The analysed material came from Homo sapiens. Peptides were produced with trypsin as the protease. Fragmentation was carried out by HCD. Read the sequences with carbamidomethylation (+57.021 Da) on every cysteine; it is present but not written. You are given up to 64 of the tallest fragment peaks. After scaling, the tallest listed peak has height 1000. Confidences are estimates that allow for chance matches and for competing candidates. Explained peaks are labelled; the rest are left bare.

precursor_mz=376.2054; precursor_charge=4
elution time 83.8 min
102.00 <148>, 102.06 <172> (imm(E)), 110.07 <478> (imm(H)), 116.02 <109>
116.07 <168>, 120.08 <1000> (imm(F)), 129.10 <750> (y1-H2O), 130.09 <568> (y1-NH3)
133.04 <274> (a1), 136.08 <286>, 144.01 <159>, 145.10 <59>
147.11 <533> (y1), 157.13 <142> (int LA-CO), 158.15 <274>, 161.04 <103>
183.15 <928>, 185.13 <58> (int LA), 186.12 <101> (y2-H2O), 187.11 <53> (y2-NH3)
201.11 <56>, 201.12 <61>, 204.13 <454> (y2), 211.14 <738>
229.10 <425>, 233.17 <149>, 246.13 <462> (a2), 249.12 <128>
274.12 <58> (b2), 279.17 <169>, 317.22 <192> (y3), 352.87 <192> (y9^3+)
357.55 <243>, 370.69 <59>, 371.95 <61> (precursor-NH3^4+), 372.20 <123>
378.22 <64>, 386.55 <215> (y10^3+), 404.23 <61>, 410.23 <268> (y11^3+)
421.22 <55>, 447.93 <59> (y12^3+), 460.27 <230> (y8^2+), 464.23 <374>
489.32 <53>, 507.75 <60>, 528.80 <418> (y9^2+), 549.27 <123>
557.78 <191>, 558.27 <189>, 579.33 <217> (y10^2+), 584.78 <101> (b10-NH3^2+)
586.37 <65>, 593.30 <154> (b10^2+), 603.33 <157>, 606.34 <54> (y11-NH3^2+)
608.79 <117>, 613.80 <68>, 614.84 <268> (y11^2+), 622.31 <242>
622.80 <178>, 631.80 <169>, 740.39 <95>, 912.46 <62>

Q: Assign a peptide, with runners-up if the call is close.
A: CLATHGRFLEIGK
How sure: 99%

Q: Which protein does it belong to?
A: Fatty acid synthase (FASN, P49327), residues 1759 to 1771.